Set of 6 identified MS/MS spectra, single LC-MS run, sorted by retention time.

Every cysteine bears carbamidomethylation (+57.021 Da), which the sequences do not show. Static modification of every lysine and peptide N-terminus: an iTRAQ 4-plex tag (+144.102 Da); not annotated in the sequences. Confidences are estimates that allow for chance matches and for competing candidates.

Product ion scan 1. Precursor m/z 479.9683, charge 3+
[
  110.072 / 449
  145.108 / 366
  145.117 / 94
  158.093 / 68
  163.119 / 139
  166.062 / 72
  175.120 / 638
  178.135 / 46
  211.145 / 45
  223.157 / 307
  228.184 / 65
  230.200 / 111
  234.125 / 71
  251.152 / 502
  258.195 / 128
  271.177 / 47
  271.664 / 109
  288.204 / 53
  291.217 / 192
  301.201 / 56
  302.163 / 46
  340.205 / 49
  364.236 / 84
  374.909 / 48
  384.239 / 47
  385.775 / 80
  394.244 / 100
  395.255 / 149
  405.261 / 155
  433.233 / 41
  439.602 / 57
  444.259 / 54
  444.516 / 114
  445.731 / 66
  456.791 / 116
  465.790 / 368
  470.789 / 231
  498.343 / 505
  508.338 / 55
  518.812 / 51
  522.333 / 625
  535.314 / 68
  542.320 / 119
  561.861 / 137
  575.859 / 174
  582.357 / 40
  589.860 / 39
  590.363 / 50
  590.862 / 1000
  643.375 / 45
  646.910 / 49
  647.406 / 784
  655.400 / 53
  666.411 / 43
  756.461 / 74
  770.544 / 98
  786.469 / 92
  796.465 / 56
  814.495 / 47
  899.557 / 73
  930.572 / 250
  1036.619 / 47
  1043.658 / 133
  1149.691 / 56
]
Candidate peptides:
#1 LHLCKPLIR (prob. 99%)
Bond coverage: 7 of 8 | Taxon: Homo sapiens
Interpreted peaks:
[
  110.072 / 449 [imm H]
  145.108 / 366 [tag ion]
  145.117 / 94 [unassigned]
  158.093 / 68 [y1-NH3]
  163.119 / 139 [unassigned]
  166.062 / 72 [unassigned]
  175.120 / 638 [y1]
  178.135 / 46 [unassigned]
  211.145 / 45 [int(PL)]
  223.157 / 307 [int(HL-CO)]
  228.184 / 65 [unassigned]
  230.200 / 111 [a1]
  234.125 / 71 [unassigned]
  251.152 / 502 [int(HL)]
  258.195 / 128 [b1]
  271.177 / 47 [y2-NH3]
  271.664 / 109 [unassigned]
  288.204 / 53 [y2]
  291.217 / 192 [unassigned]
  301.201 / 56 [unassigned]
  302.163 / 46 [unassigned]
  340.205 / 49 [unassigned]
  364.236 / 84 [unassigned]
  374.909 / 48 [unassigned]
  384.239 / 47 [unassigned]
  385.775 / 80 [y5(2+)]
  394.244 / 100 [y8(3+)]
  395.255 / 149 [b2]
  405.261 / 155 [unassigned]
  433.233 / 41 [int(CK)]
  439.602 / 57 [unassigned]
  444.259 / 54 [unassigned]
  444.516 / 114 [unassigned]
  445.731 / 66 [unassigned]
  456.791 / 116 [unassigned]
  465.790 / 368 [y6(2+)]
  470.789 / 231 [b5(2+)]
  498.343 / 505 [y4]
  508.338 / 55 [b3]
  518.812 / 51 [unassigned]
  522.333 / 625 [y7(2+)]
  535.314 / 68 [unassigned]
  542.320 / 119 [unassigned]
  561.861 / 137 [unassigned]
  575.859 / 174 [b7(2+)]
  582.357 / 40 [unassigned]
  589.860 / 39 [unassigned]
  590.363 / 50 [unassigned]
  590.862 / 1000 [y8(2+)]
  643.375 / 45 [int(LCKP)]
  646.910 / 49 [unassigned]
  647.406 / 784 [unassigned]
  655.400 / 53 [unassigned]
  666.411 / 43 [unassigned]
  756.461 / 74 [unassigned]
  770.544 / 98 [y5]
  786.469 / 92 [unassigned]
  796.465 / 56 [unassigned]
  814.495 / 47 [unassigned]
  899.557 / 73 [unassigned]
  930.572 / 250 [y6]
  1036.619 / 47 [unassigned]
  1043.658 / 133 [y7]
  1149.691 / 56 [unassigned]
]

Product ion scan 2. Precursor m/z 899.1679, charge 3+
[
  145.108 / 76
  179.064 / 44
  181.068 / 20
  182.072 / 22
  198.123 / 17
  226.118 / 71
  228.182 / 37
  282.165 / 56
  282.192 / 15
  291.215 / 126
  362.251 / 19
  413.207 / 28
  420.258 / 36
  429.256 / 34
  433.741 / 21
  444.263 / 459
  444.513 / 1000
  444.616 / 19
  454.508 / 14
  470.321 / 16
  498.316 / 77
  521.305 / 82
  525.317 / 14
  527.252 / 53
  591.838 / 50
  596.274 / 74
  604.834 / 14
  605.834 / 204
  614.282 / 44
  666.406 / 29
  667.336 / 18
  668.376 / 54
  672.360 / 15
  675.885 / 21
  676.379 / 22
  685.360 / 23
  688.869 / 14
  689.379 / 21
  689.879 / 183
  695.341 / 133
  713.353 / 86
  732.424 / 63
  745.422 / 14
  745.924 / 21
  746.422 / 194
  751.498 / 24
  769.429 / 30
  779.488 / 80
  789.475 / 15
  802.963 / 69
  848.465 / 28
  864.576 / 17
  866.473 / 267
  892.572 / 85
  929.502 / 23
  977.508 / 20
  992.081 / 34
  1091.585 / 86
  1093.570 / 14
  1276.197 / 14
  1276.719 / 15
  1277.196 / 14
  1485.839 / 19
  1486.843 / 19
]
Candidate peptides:
#1 HMNSVPQKPALIPQPTFTEK (prob. 99%)
Bond coverage: 14 of 19 | Taxon: Homo sapiens
Interpreted peaks:
[
  145.108 / 76 [tag ion]
  179.064 / 44 [unassigned]
  181.068 / 20 [unassigned]
  182.072 / 22 [unassigned]
  198.123 / 17 [int(PQ-CO)]
  226.118 / 71 [int(PQ)]
  228.182 / 37 [unassigned]
  282.165 / 56 [b1]
  282.192 / 15 [unassigned]
  291.215 / 126 [y1]
  362.251 / 19 [unassigned]
  413.207 / 28 [b2]
  420.258 / 36 [y2]
  429.256 / 34 [unassigned]
  433.741 / 21 [y6(2+)]
  444.263 / 459 [unassigned]
  444.513 / 1000 [unassigned]
  444.616 / 19 [unassigned]
  454.508 / 14 [unassigned]
  470.321 / 16 [unassigned]
  498.316 / 77 [int(PQK)]
  521.305 / 82 [y3]
  525.317 / 14 [unassigned]
  527.252 / 53 [b3]
  591.838 / 50 [unassigned]
  596.274 / 74 [b4-H2O]
  604.834 / 14 [unassigned]
  605.834 / 204 [b8(2+)]
  614.282 / 44 [b4]
  666.406 / 29 [int(PQKPA)]
  667.336 / 18 [unassigned]
  668.376 / 54 [y4]
  672.360 / 15 [unassigned]
  675.885 / 21 [unassigned]
  676.379 / 22 [unassigned]
  685.360 / 23 [a5]
  688.869 / 14 [unassigned]
  689.379 / 21 [unassigned]
  689.879 / 183 [b10(2+)]
  695.341 / 133 [b5-H2O]
  713.353 / 86 [b5]
  732.424 / 63 [unassigned]
  745.422 / 14 [unassigned]
  745.924 / 21 [unassigned]
  746.422 / 194 [b11(2+)]
  751.498 / 24 [unassigned]
  769.429 / 30 [unassigned]
  779.488 / 80 [int(PQKPAL)]
  789.475 / 15 [unassigned]
  802.963 / 69 [b12(2+)]
  848.465 / 28 [y6-H2O]
  864.576 / 17 [unassigned]
  866.473 / 267 [y6]
  892.572 / 85 [unassigned]
  929.502 / 23 [unassigned]
  977.508 / 20 [y7-NH3]
  992.081 / 34 [y15(2+)]
  1091.585 / 86 [y8]
  1093.570 / 14 [unassigned]
  1276.197 / 14 [unassigned]
  1276.719 / 15 [unassigned]
  1277.196 / 14 [unassigned]
  1485.839 / 19 [y12]
  1486.843 / 19 [y12 13C]
]

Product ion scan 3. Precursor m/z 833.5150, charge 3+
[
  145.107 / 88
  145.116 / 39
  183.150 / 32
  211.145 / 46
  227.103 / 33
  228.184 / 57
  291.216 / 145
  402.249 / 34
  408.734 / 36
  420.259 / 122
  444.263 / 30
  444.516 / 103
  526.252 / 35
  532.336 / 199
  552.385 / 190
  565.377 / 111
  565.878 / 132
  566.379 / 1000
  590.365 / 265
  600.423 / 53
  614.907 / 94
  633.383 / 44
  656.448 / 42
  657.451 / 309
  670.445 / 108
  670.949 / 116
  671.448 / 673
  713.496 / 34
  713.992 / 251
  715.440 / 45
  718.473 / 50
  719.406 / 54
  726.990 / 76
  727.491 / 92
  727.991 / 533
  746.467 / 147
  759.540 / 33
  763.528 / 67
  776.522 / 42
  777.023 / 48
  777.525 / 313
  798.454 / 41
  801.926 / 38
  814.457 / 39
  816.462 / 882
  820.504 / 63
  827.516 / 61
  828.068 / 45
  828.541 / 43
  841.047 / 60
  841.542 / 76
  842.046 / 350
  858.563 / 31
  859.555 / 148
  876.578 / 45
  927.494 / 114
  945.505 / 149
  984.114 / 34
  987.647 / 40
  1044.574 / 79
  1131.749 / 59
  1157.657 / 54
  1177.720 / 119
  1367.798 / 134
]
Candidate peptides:
#1 KDTIIKPLLVEPEGLEK (prob. 99%)
Bond coverage: 14 of 16 | Taxon: Bos taurus
Interpreted peaks:
[
  145.107 / 88 [tag ion]
  145.116 / 39 [unassigned]
  183.150 / 32 [int(PL-CO)]
  211.145 / 46 [int(PL)]
  227.103 / 33 [int(EP)]
  228.184 / 57 [unassigned]
  291.216 / 145 [y1]
  402.249 / 34 [y2-H2O]
  408.734 / 36 [y6(2+)]
  420.259 / 122 [y2]
  444.263 / 30 [unassigned]
  444.516 / 103 [unassigned]
  526.252 / 35 [int(PEGLE)]
  532.336 / 199 [b2]
  552.385 / 190 [unassigned]
  565.377 / 111 [unassigned]
  565.878 / 132 [unassigned]
  566.379 / 1000 [b6(2+)]
  590.365 / 265 [y4]
  600.423 / 53 [int(TIIK)]
  614.907 / 94 [b7(2+)]
  633.383 / 44 [b3]
  656.448 / 42 [unassigned]
  657.451 / 309 [unassigned]
  670.445 / 108 [unassigned]
  670.949 / 116 [unassigned]
  671.448 / 673 [b8(2+)]
  713.496 / 34 [unassigned]
  713.992 / 251 [unassigned]
  715.440 / 45 [unassigned]
  718.473 / 50 [a4]
  719.406 / 54 [y5]
  726.990 / 76 [unassigned]
  727.491 / 92 [unassigned]
  727.991 / 533 [b9(2+)]
  746.467 / 147 [b4]
  759.540 / 33 [unassigned]
  763.528 / 67 [unassigned]
  776.522 / 42 [unassigned]
  777.023 / 48 [unassigned]
  777.525 / 313 [b10(2+)]
  798.454 / 41 [y6-H2O]
  801.926 / 38 [unassigned]
  814.457 / 39 [unassigned]
  816.462 / 882 [y6]
  820.504 / 63 [y12(2+)]
  827.516 / 61 [parent-H2O(3+)]
  828.068 / 45 [unassigned]
  828.541 / 43 [unassigned]
  841.047 / 60 [unassigned]
  841.542 / 76 [b5-H2O]
  842.046 / 350 [b11(2+)]
  858.563 / 31 [unassigned]
  859.555 / 148 [b5]
  876.578 / 45 [unassigned]
  927.494 / 114 [y7-H2O]
  945.505 / 149 [y7]
  984.114 / 34 [y15(2+)]
  987.647 / 40 [unassigned]
  1044.574 / 79 [y8]
  1131.749 / 59 [b6]
  1157.657 / 54 [y9]
  1177.720 / 119 [unassigned]
  1367.798 / 134 [y11]
]

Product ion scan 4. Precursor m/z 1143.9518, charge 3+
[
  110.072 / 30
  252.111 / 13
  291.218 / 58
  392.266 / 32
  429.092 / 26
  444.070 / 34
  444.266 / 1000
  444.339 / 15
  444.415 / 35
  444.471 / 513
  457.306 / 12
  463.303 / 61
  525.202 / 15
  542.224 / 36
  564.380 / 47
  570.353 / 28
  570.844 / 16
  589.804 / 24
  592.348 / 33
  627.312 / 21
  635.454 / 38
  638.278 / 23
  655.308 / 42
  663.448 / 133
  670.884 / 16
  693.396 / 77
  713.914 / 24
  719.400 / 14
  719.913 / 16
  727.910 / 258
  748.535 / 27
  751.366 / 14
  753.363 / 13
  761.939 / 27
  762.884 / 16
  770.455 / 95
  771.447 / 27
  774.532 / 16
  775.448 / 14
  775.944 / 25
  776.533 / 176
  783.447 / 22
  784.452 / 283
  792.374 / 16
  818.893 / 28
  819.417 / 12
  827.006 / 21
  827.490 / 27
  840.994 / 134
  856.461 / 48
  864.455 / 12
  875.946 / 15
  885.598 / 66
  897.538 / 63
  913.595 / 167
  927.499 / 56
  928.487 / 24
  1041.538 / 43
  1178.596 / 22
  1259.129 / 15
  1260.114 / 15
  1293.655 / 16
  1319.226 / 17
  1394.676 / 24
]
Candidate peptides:
#1 KFVIHPESNNLIIIETDHNAYTEATK (prob. 99%)
Bond coverage: 20 of 25 | Taxon: Homo sapiens
Interpreted peaks:
[
  110.072 / 30 [imm H]
  252.111 / 13 [int(HN)]
  291.218 / 58 [y1]
  392.266 / 32 [y2]
  429.092 / 26 [unassigned]
  444.070 / 34 [unassigned]
  444.266 / 1000 [unassigned]
  444.339 / 15 [unassigned]
  444.415 / 35 [unassigned]
  444.471 / 513 [unassigned]
  457.306 / 12 [b5(2+)]
  463.303 / 61 [y3]
  525.202 / 15 [unassigned]
  542.224 / 36 [int(PESNN)]
  564.380 / 47 [b2]
  570.353 / 28 [b7(2+)]
  570.844 / 16 [unassigned]
  589.804 / 24 [y9(2+)]
  592.348 / 33 [y4]
  627.312 / 21 [unassigned]
  635.454 / 38 [a3]
  638.278 / 23 [unassigned]
  655.308 / 42 [int(PESNNL)]
  663.448 / 133 [b3]
  670.884 / 16 [b9(2+)]
  693.396 / 77 [y5]
  713.914 / 24 [unassigned]
  719.400 / 14 [b10-NH3(2+)]
  719.913 / 16 [b10-NH3(2+) 13C]
  727.910 / 258 [b10(2+)]
  748.535 / 27 [a4]
  751.366 / 14 [unassigned]
  753.363 / 13 [y12-H2O(2+)]
  761.939 / 27 [unassigned]
  762.884 / 16 [unassigned]
  770.455 / 95 [unassigned]
  771.447 / 27 [unassigned]
  774.532 / 16 [unassigned]
  775.448 / 14 [b11-H2O(2+)]
  775.944 / 25 [b11-NH3(2+)]
  776.533 / 176 [b4]
  783.447 / 22 [unassigned]
  784.452 / 283 [b11(2+)]
  792.374 / 16 [unassigned]
  818.893 / 28 [unassigned]
  819.417 / 12 [unassigned]
  827.006 / 21 [unassigned]
  827.490 / 27 [unassigned]
  840.994 / 134 [b12(2+)]
  856.461 / 48 [y6]
  864.455 / 12 [unassigned]
  875.946 / 15 [unassigned]
  885.598 / 66 [a5]
  897.538 / 63 [b13(2+)]
  913.595 / 167 [b5]
  927.499 / 56 [y7]
  928.487 / 24 [y7 13C]
  1041.538 / 43 [y8]
  1178.596 / 22 [y9]
  1259.129 / 15 [unassigned]
  1260.114 / 15 [unassigned]
  1293.655 / 16 [unassigned]
  1319.226 / 17 [unassigned]
  1394.676 / 24 [y11]
]

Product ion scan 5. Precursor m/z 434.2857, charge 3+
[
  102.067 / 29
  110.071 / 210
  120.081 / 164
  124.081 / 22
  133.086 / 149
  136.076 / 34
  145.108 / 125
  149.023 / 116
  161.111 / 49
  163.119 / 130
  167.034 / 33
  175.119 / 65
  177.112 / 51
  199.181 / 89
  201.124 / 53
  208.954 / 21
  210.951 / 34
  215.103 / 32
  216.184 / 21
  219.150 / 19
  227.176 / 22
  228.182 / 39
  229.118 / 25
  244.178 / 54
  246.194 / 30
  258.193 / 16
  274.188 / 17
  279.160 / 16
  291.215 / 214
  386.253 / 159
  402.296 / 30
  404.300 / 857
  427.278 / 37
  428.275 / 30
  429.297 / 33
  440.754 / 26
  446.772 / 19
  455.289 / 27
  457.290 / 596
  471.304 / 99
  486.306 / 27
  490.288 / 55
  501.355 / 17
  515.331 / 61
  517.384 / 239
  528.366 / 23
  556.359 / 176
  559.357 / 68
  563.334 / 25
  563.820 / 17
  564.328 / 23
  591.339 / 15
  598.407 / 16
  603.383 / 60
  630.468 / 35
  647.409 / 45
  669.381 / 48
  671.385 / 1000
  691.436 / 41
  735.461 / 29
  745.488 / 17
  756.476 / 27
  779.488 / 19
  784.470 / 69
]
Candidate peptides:
#1 VAAAVDLIIK (prob. 99%)
Bond coverage: 8 of 9 | Taxon: Homo sapiens
Interpreted peaks:
[
  102.067 / 29 [unassigned]
  110.071 / 210 [unassigned]
  120.081 / 164 [unassigned]
  124.081 / 22 [unassigned]
  133.086 / 149 [unassigned]
  136.076 / 34 [unassigned]
  145.108 / 125 [tag ion]
  149.023 / 116 [unassigned]
  161.111 / 49 [unassigned]
  163.119 / 130 [unassigned]
  167.034 / 33 [unassigned]
  175.119 / 65 [unassigned]
  177.112 / 51 [unassigned]
  199.181 / 89 [int(LI-CO)]
  201.124 / 53 [int(DL-CO)]
  208.954 / 21 [unassigned]
  210.951 / 34 [unassigned]
  215.103 / 32 [int(VD)]
  216.184 / 21 [a1]
  219.150 / 19 [unassigned]
  227.176 / 22 [int(LI)]
  228.182 / 39 [unassigned]
  229.118 / 25 [int(DL)]
  244.178 / 54 [b1]
  246.194 / 30 [unassigned]
  258.193 / 16 [unassigned]
  274.188 / 17 [y1-NH3]
  279.160 / 16 [unassigned]
  291.215 / 214 [y1]
  386.253 / 159 [b3]
  402.296 / 30 [unassigned]
  404.300 / 857 [y2]
  427.278 / 37 [unassigned]
  428.275 / 30 [unassigned]
  429.297 / 33 [a4]
  440.754 / 26 [unassigned]
  446.772 / 19 [unassigned]
  455.289 / 27 [int(DLII)]
  457.290 / 596 [b4]
  471.304 / 99 [unassigned]
  486.306 / 27 [unassigned]
  490.288 / 55 [unassigned]
  501.355 / 17 [unassigned]
  515.331 / 61 [unassigned]
  517.384 / 239 [y3]
  528.366 / 23 [a5]
  556.359 / 176 [b5]
  559.357 / 68 [unassigned]
  563.334 / 25 [unassigned]
  563.820 / 17 [unassigned]
  564.328 / 23 [unassigned]
  591.339 / 15 [unassigned]
  598.407 / 16 [unassigned]
  603.383 / 60 [unassigned]
  630.468 / 35 [y4]
  647.409 / 45 [unassigned]
  669.381 / 48 [unassigned]
  671.385 / 1000 [b6]
  691.436 / 41 [unassigned]
  735.461 / 29 [unassigned]
  745.488 / 17 [y5]
  756.476 / 27 [a7]
  779.488 / 19 [unassigned]
  784.470 / 69 [b7]
]

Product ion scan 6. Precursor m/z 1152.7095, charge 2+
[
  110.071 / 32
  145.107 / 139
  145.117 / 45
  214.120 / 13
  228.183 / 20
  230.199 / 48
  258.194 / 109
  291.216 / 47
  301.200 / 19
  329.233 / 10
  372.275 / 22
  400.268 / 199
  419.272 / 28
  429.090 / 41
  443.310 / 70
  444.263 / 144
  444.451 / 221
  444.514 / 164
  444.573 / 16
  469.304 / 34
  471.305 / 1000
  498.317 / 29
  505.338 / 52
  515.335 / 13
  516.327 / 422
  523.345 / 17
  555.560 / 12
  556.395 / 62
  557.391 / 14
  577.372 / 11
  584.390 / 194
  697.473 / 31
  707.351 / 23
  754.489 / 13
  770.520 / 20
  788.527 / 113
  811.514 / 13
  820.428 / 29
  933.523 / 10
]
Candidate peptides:
#1 LAAAILGGVDQIHIKPGAK (prob. 99%)
Bond coverage: 12 of 18 | Taxon: Homo sapiens
Interpreted peaks:
[
  110.071 / 32 [imm H]
  145.107 / 139 [tag ion]
  145.117 / 45 [unassigned]
  214.120 / 13 [int(AAA)]
  228.183 / 20 [unassigned]
  230.199 / 48 [a1]
  258.194 / 109 [b1]
  291.216 / 47 [y1]
  301.200 / 19 [unassigned]
  329.233 / 10 [b2]
  372.275 / 22 [a3]
  400.268 / 199 [b3]
  419.272 / 28 [y3]
  429.090 / 41 [unassigned]
  443.310 / 70 [a4]
  444.263 / 144 [unassigned]
  444.451 / 221 [unassigned]
  444.514 / 164 [unassigned]
  444.573 / 16 [unassigned]
  469.304 / 34 [unassigned]
  471.305 / 1000 [b4]
  498.317 / 29 [y4-H2O]
  505.338 / 52 [unassigned]
  515.335 / 13 [unassigned]
  516.327 / 422 [y4]
  523.345 / 17 [int(HIK)]
  555.560 / 12 [unassigned]
  556.395 / 62 [a5]
  557.391 / 14 [a5 13C]
  577.372 / 11 [unassigned]
  584.390 / 194 [b5]
  697.473 / 31 [b6]
  707.351 / 23 [unassigned]
  754.489 / 13 [b7]
  770.520 / 20 [unassigned]
  788.527 / 113 [y5]
  811.514 / 13 [b8]
  820.428 / 29 [unassigned]
  933.523 / 10 [unassigned]
]

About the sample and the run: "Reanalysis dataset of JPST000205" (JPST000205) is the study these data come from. In terms of species, the sample is from Homo sapiens. iTRAQ 4-plex labelled peptides from HCT116 clones, SCX fractionation, reversed-phase LC-MS/MS on LTQ Orbitrap Velos with HCD (and CID) fragmentation. Proteolysis was carried out with trypsin. Instrument for these spectra: LTQ Orbitrap Velos.